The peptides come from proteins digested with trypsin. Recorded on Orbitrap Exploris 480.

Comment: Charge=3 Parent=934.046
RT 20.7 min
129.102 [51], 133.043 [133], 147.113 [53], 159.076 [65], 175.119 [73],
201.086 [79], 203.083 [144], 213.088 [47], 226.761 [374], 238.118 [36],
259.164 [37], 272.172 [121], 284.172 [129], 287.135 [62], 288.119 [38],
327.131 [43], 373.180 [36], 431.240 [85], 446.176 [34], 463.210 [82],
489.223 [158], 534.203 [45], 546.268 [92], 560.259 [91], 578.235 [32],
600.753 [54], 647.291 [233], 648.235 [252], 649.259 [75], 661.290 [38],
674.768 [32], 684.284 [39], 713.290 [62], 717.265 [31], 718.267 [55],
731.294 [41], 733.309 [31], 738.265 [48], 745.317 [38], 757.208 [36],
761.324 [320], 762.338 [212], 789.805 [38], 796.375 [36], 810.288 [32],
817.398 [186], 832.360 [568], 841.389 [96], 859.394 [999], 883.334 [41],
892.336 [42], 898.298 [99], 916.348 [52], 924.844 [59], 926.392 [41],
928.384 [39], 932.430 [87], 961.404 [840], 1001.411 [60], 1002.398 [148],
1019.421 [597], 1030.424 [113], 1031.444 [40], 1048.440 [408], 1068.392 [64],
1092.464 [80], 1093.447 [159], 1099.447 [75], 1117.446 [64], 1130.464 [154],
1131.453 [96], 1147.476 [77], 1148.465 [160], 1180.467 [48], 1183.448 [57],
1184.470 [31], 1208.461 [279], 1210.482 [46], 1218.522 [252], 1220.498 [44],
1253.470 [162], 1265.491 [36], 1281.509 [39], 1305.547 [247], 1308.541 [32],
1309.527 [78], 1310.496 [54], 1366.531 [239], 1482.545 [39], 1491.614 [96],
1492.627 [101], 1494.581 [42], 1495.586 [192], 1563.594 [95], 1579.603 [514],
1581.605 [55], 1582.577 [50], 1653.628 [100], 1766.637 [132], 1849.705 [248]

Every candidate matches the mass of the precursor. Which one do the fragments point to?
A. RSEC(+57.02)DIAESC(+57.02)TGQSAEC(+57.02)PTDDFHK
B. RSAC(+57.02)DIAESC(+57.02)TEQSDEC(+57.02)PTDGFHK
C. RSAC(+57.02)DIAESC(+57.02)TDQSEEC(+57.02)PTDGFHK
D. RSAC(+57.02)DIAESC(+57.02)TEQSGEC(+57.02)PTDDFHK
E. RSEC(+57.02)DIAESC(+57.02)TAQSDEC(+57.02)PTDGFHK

A; RSEC(+57.02)DIAESC(+57.02)TGQSAEC(+57.02)PTDDFHK.

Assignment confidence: confident
Fragment assignments: y(1) (147.113), y(2) (284.172), y(3) (431.240), y(4) (546.268), y(5) (661.290), y(6) (762.338), y(7) (859.394), y(8) (1019.421), y(9) (1148.465), y(13) (1491.614), b(3) (373.180), b(5) (648.235), b(6) (761.324), b(7) (832.360), b(8) (961.404), b(9) (1048.440), b(10) (1208.461), b(11) (1309.527), b(12) (1366.531), b(13) (1494.581), b(14) (1581.605), y(1)-H2O (129.102), y(6)-NH3 (745.317), y(7)-H2O (841.389), y(8)-H2O (1001.411), y(8)-NH3 (1002.398), y(9)-H2O (1130.464), y(9)-NH3 (1131.453), b(9)-H2O (1030.424), b(12)-H2O(2+) (674.768), b(14)-H2O (1563.594), a(10) (1180.467), a(11) (1281.509), internal TG (159.076), internal AE (201.086), internal TGQ (287.135), internal AES (288.119), internal PTDDFH (713.290), immonium C(cam) (133.043), y(13) 13C (1492.627)